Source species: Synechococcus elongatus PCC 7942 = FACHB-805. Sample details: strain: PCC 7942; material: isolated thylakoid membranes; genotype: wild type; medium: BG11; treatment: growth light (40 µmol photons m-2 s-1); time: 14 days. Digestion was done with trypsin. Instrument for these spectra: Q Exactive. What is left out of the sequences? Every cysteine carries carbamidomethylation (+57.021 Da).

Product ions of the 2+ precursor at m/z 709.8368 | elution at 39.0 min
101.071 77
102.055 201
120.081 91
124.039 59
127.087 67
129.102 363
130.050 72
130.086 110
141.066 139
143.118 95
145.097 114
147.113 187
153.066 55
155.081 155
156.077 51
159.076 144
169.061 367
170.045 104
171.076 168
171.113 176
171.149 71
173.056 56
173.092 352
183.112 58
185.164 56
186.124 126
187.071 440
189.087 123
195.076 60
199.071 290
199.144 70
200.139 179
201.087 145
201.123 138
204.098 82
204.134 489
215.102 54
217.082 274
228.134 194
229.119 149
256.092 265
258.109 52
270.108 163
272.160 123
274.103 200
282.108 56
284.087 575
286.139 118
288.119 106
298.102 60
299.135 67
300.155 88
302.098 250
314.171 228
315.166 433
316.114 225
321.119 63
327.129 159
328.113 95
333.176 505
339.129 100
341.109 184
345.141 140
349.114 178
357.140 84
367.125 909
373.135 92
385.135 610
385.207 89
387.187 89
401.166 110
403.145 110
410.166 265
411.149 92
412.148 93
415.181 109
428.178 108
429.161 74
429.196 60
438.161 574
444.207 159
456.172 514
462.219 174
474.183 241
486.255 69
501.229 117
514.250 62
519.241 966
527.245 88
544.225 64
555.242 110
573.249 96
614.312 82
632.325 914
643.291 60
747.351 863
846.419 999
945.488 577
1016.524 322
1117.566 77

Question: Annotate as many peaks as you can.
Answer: 147.113 = y1 +K | 204.134 = y2 +G | 333.176 = y3 +E | 462.219 = y4 +E | 519.241 = y5 +G | 632.325 = y6 +I | 747.351 = y7 +D | 846.419 = y8 +V | 945.488 = y9 +V | 1016.524 = y10 +A | 1117.566 = y11 +T | 187.071 = b2 +EG | 302.098 = b3 +D | 403.145 = b4 +T | 474.183 = b5 +A | 573.249 = b6 +V | 129.102 = y1-H2O | 130.086 = y1-NH3 | 186.124 = y2-H2O | 315.166 = y3-H2O | 444.207 = y4-H2O | 501.229 = y5-H2O | 614.312 = y6-H2O | 169.061 = b2-H2O | 284.087 = b3-H2O | 385.135 = b4-H2O | 456.172 = b5-H2O | 555.242 = b6-H2O | 102.055 = a1 | 159.076 = a2 | 274.103 = a3 | 143.118 = int(AV-CO) | 145.097 = int(TA-CO) | 155.081 = int(TA-H2O) | 171.113 = int(AV) | 171.149 = int(VV-CO) | 173.056 = int(GD) | 173.092 = int(TA) | 189.087 = int(DT-CO) | 199.071 = int(DT-H2O) | 199.144 = int(VV) | 201.123 = int(DI-CO) | 215.102 = int(VD) | 217.082 = int(DT) | 229.119 = int(DI) | 270.108 = int(DTA-H2O) | 272.160 = int(TAV) | 286.139 = int(DIG) | 288.119 = int(DTA) | 298.102 = int(GEE-H2O) | 300.155 = int(IGE) | 314.171 = int(VVD) | 316.114 = int(GEE) | 345.141 = int(GDTA) | 373.135 = int(GEEG) | 385.207 = int(AVVD) | 387.187 = int(DTAV) | 415.181 = int(DIGE) | 429.196 = int(IGEE)

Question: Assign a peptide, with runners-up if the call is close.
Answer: EGDTAVVDIGEEGK, probability 99%